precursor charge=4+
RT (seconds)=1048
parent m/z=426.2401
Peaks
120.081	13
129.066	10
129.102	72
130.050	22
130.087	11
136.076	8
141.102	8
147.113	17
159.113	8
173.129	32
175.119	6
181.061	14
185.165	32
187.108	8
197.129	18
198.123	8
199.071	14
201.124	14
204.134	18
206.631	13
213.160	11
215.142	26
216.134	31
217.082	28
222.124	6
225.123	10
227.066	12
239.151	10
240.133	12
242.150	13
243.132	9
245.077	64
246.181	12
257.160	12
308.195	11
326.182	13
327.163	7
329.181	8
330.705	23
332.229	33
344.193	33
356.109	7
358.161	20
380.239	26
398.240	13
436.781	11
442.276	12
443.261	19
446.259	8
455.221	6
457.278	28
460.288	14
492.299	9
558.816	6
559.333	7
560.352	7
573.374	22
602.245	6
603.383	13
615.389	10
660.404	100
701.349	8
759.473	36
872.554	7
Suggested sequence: SKQLEDELVSLQK[Carbamidomethyl]K (medium, 70%)
Measured neutral mass: 1700.931 Da
Assignments: 129.102 (y1-H2O); 130.087 (y1-NH3); 147.113 (y1); 159.113 (VS-CO internal); 173.129 (SL-CO internal); 185.165 (LV-CO internal); 187.108 (VS internal); 198.123 (b2-H2O); 201.124 (SL internal); 213.160 (LV internal); 216.134 (b2); 217.082 (ED-CO internal); 225.123 (LE-H2O internal); 227.066 (ED-H2O internal); 242.150 (QL internal); 243.132 (LE internal); 245.077 (ED internal); 257.160 (KQ internal); 326.182 (b3-H2O); 327.163 (b3-NH3); 329.181 (SLQ internal); 330.705 (y5^2); 332.229 (y2); 344.193 (b3); 358.161 (LED internal); 380.239 (y6^2); 436.781 (y7^2); 442.276 (y3-H2O); 443.261 (y3-NH3); 457.278 (b4); 460.288 (y3); 492.299 (y8-H2O^2); 558.816 (y9^2); 573.374 (y4); 660.404 (y5); 701.349 (b6); 759.473 (y6); 872.554 (y7)

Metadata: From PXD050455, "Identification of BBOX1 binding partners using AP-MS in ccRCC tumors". Source species: Homo sapiens. Sample details: material: cell-derived xenograft tumor; extract: HA-agarose immunoprecipitate, tryptic digest. The peptides come from proteins digested with trypsin. MS2 spectra: HCD, acquired on Q Exactive HF.